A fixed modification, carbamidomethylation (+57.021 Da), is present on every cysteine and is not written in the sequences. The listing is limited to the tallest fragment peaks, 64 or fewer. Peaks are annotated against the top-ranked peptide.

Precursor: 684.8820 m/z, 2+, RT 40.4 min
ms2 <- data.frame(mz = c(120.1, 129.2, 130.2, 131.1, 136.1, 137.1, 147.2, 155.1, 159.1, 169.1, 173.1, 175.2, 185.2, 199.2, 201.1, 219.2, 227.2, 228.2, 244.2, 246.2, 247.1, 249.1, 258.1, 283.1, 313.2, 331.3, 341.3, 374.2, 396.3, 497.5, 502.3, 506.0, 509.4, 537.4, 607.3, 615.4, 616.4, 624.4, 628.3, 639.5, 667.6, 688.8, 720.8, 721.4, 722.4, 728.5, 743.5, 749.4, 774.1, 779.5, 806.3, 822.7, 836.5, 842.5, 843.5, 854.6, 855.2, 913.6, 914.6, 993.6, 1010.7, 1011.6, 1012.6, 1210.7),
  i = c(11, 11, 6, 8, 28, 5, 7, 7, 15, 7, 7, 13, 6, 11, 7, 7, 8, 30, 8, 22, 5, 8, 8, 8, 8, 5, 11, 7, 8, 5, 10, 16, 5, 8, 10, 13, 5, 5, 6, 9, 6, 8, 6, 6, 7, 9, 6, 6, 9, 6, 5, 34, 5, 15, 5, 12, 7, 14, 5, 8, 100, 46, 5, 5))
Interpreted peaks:
* 175.2 = y1 +R
* 374.2 = y3 +AQ
* 502.3 = y4 +Q
* 615.4 = y5 +I
* 728.5 = y6 +L
* 842.5 = y7 +N
* 913.6 = y8 +A
* 1010.7 = y9 +P
* 506.0 = y9++
* 1210.7 = y11 +SL
* 159.1 = b2 +SA
* 246.2 = b3 +S
* 993.6 = y9-NH3
* 228.2 = b3-H2O
* 341.3 = b4-H2O
* 509.4 = b6-H2O
* 624.4 = b7-NH3
* 131.1 = a2
* 331.3 = a4
* 616.4 = y5 iso1
* 843.5 = y7 iso1
* 914.6 = y8 iso1
* 1011.6 = y9 iso1
Top candidate: SASLPANLIQAQR (very high, 99%)
Mods: none
Chemical formula: C58H101N19O19
Calculated mass: 1367.7521 Da
Explained intensity: 52%
Order taken from the database: S1-A2, A11-Q12

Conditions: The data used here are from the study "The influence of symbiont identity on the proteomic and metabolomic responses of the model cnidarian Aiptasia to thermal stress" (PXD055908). Species of origin: Exaiptasia diaphana. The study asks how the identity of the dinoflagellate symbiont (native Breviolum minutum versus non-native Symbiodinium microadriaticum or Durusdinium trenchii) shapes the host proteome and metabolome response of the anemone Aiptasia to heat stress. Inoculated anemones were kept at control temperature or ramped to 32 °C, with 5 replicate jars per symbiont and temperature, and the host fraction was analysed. Proteolysis: trypsin. Peptides were fragmented with HCD and the spectra were recorded on Orbitrap Fusion Lumos. MS2 resolution: low (0.5 m/z tolerance).